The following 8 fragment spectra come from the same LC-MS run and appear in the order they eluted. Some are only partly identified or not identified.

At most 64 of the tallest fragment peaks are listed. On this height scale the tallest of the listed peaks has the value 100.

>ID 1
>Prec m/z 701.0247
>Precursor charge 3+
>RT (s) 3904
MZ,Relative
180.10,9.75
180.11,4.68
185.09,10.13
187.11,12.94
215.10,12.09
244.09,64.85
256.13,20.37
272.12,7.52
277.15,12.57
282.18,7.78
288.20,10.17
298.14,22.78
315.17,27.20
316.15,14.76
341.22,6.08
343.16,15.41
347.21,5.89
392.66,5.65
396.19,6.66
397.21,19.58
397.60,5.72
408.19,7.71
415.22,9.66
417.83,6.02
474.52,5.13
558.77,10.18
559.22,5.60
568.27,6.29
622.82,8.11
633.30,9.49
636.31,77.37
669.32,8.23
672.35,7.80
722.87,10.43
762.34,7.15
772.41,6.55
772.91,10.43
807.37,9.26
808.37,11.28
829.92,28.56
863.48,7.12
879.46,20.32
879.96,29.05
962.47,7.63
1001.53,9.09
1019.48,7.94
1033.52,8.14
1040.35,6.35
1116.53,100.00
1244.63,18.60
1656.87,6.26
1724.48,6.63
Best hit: AGDVVDVTVKPKEEGGETNR at M+1 [99%]
PTMs: none | Cleavages seen: 11 of 19
Fragment matches: y10 at 1116.53; b3 at 244.09; y16^2 isotope at 879.96; y15^2 at 829.92; a4 at 315.17; internal DVT-H2O at 298.14; y16^2 at 879.46; y11 at 1244.63; b4 at 343.16; internal DVT at 316.15; internal DV-CO at 187.11; internal DV at 215.10; y13^2 at 722.87; y14^2 isotope at 772.91; y10^2 at 558.77; internal VDVT at 415.22; y6 at 633.30; y11^2 at 622.82; y9 at 1019.48; y12^2 at 672.35; internal GDV at 272.12; y7 at 762.34; y14^2 at 772.41

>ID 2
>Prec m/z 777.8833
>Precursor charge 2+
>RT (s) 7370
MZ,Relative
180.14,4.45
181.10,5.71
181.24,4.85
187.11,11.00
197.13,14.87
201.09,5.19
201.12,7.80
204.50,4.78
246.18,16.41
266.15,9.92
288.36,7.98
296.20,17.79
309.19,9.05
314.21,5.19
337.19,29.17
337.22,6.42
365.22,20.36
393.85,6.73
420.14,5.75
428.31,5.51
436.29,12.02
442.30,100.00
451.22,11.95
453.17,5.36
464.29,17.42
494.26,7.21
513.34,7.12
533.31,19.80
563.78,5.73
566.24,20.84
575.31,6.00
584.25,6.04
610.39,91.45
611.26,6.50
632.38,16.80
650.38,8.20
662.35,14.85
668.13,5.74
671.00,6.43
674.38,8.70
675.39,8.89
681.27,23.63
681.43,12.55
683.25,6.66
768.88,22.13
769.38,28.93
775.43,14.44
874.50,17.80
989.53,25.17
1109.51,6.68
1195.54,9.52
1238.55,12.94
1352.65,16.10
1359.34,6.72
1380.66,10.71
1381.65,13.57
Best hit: VSIEDDVISISAER and a sodium ion in place of a proton (+21.982 Da), position not fixed by the fragments [90%]
Fragment matches: precursor-H2O^2 isotope at 769.38; y9 at 989.53; b6 at 681.27; precursor-H2O^2 at 768.88; b5 at 566.24; y8 at 874.50; internal ISI-H2O at 296.20; a13 at 1352.65; y6 at 662.35; y7 at 775.43; y11-NH3 at 1238.55; b4 at 451.22; b2 at 187.11; b13 at 1380.66; y5 at 575.31; internal ISI at 314.21

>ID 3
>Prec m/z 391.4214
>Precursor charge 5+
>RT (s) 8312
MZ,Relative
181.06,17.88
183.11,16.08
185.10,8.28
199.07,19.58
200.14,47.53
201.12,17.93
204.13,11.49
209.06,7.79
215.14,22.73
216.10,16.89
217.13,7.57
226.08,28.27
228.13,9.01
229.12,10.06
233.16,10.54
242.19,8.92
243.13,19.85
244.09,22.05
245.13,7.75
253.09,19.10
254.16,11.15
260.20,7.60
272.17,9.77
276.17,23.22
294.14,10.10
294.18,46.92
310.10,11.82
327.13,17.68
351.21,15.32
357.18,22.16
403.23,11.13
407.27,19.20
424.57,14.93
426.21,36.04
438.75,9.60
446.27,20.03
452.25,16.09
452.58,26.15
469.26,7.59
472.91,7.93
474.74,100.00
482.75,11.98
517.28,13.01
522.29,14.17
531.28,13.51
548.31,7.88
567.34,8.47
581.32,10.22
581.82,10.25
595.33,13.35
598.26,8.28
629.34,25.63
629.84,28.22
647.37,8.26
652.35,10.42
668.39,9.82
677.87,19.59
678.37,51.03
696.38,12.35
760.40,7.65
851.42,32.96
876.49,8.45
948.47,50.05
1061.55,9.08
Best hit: LENIKPPRPFTHDLFK at M+1 [99%]
PTMs: none | Cleavages seen: 9 of 15
Fragment matches: y11^2 isotope at 678.37; y2 at 294.18; y10^2 isotope at 629.84; y11^3 isotope at 452.58; y10^2 at 629.34; a2 at 215.14; b3 at 357.18; b2 at 243.13; y11^2 at 677.87; y3 at 407.27; y11^3 at 452.25; internal PPR at 351.21; y4 at 522.29; internal PPRPF at 595.33; internal PPRPFT at 696.38; y3^2 at 204.13; b5-NH3 at 581.32; internal PFTHD at 598.26; b11^2 at 647.37; y6 at 760.40

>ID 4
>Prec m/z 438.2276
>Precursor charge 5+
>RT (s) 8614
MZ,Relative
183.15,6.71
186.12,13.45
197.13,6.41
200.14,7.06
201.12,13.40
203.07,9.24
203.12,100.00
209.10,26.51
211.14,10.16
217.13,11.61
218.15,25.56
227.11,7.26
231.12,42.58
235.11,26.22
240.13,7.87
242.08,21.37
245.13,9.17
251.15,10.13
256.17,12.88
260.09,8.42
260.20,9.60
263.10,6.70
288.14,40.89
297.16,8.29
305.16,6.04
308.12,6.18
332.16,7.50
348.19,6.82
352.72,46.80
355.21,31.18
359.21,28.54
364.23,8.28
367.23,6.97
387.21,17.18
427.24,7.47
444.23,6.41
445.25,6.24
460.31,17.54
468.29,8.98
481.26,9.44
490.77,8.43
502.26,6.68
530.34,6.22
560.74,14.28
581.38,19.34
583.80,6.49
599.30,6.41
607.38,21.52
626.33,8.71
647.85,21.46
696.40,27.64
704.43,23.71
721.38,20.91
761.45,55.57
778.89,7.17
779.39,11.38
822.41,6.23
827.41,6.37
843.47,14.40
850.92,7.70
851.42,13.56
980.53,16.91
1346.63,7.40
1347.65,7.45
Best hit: MVGVVGSDFGKEHFDLLHAK at M+1 [99%]
PTMs: none | Cleavages seen: 15 of 19
Fragment matches: a2 at 203.12; b2 at 231.12; b3 at 288.14; y3 at 355.21; a4 at 359.21; y6 at 696.40; internal HA at 209.10; internal DF-CO at 235.11; y2 at 218.15; y11^2 at 647.85; internal GSD-H2O at 242.08; y12^2 at 721.38; y5 at 581.38; b4 at 387.21; y8 at 980.53; y7 at 843.47; y15^2 isotope at 851.42; internal GK at 186.12; y2-NH3 at 201.12; internal VGV at 256.17; y13^2 isotope at 779.39; internal LH at 251.15; y12^3 at 481.26; internal SD at 203.07; y4 at 468.29; y8^2 at 490.77; internal GSD at 260.09; internal LLH at 364.23; y15^2 at 850.92; y13^2 at 778.89; y2-H2O at 200.14; internal DF at 263.10; y14^2 at 822.41

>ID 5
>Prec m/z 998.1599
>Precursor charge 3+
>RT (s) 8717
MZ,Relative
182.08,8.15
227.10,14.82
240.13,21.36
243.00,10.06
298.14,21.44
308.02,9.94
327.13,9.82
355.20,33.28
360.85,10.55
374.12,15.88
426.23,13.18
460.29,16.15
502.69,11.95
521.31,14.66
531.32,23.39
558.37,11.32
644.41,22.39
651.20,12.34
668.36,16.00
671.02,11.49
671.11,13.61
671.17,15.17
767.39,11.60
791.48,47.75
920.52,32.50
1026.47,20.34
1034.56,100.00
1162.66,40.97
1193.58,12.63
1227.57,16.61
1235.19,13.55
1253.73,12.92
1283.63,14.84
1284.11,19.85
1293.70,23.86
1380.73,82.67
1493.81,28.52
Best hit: APEKLEDQDVDEEISMKNEFLATIAR at M+1 [99%]
PTMs: none | Cleavages seen: 14 of 25
Fragment matches: y9 at 1034.56; y12 at 1380.73; y7 at 791.48; y10 at 1162.66; internal PEK at 355.20; y8 at 920.52; y13 at 1493.81; y11 at 1293.70; y5 at 531.32; y6 at 644.41; b3 at 298.14; b9 at 1026.47; y4 at 460.29; b6 at 668.36; internal DEE at 374.12; y22^2 at 1283.63; internal PE at 227.10; b5-H2O at 521.31; b4 at 426.23

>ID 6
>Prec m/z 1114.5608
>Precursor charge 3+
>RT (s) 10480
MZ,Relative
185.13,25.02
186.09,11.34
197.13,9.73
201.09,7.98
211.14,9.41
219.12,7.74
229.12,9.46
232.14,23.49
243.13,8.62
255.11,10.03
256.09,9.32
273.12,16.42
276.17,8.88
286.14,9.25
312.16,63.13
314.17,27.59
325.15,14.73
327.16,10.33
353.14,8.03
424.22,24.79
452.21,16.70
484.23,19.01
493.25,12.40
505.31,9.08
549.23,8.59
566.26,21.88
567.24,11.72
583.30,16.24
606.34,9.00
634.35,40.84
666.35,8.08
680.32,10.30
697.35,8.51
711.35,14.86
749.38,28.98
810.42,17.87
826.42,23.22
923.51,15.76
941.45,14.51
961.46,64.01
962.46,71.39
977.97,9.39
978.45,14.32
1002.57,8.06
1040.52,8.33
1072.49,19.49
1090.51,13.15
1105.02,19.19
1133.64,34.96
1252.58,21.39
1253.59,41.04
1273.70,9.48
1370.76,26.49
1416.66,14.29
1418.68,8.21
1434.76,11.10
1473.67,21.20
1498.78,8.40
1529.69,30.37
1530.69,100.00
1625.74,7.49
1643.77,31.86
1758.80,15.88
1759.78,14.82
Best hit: LAEMGFSVGQTIEVIENSPGM[+15.9949]PLLVQVHDGR at M+2 [75%]; alternatively LAEMGFSVGQTIEVIENSP[+15.9949]GMPLLVQVHDGR at M+2 [10%]; alternatively something unlisted [15%]
These differ only in where the modification sits.
Fragment matches for the leading candidate: y10 at 1133.64; b3 at 314.17; y13-CH4SO at 1370.76; b2 at 185.13; y2 at 232.14; y4 at 484.23; y7 at 810.42; y5 at 583.30; y8 at 923.51; y6 at 711.35; y13 at 1434.76; y12-CH4SO at 1273.70

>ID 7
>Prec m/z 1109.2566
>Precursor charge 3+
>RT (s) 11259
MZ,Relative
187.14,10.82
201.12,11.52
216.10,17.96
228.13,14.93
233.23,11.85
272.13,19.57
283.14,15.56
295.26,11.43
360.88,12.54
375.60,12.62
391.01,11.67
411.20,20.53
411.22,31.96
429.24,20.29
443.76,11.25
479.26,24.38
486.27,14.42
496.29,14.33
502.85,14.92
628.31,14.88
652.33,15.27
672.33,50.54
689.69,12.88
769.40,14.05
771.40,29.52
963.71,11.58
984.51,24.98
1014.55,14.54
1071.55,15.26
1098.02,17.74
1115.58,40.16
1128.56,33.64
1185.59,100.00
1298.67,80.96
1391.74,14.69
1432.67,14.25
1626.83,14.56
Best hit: VVETVTGTVGSLIDASGITNILGGSGGVVGETID[-18.0106]R [35%]; alternatively something unlisted [65%]
Fragment matches: y13 at 1185.59; y14 at 1298.67; y6 at 672.33; y12 at 1128.56; b4-H2O at 411.22; y7 at 771.40; y10 at 984.51; b4 at 429.24; y2 at 272.13; internal TN at 216.10; y11 at 1071.55; internal NI at 228.13; y17 at 1626.83; y4 at 486.27; b8-H2O at 769.40; internal TV at 201.12

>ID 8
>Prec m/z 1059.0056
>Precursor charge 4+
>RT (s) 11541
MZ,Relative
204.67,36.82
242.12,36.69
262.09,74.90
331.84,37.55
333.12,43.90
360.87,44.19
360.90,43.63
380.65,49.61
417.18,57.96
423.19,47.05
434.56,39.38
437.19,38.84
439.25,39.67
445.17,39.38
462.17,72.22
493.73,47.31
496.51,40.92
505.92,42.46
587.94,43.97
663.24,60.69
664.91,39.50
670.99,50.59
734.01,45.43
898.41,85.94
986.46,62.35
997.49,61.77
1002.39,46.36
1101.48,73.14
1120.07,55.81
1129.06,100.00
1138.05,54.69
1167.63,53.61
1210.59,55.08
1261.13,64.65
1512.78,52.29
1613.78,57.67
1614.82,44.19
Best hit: M[+15.9949]NAESNPILDFATEYVYPAFSELTGTDKIVAFGDHSHK at M+2 [90%]
PTMs: oxidation on M1 | Cleavages seen: 10 of 37
Fragment matches: y21^2 at 1129.06; y8 at 898.41; b2 at 262.09; b10 at 1101.48; b4 at 462.17; b9 at 986.46; y9 at 997.49; b6 at 663.24; y21-H2O^2 at 1120.07; y22^2 at 1210.59; b3 at 333.12; internal PILD at 439.25

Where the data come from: The sample is from Chlorobaculum tepidum TLS. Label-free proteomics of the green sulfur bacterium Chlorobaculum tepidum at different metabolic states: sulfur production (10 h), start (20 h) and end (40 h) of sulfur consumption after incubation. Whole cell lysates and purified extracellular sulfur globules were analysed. Sample details: material: whole cell lysate; time: 20 hours post incubation. Proteolysis: trypsin. Fragmentation method: HCD.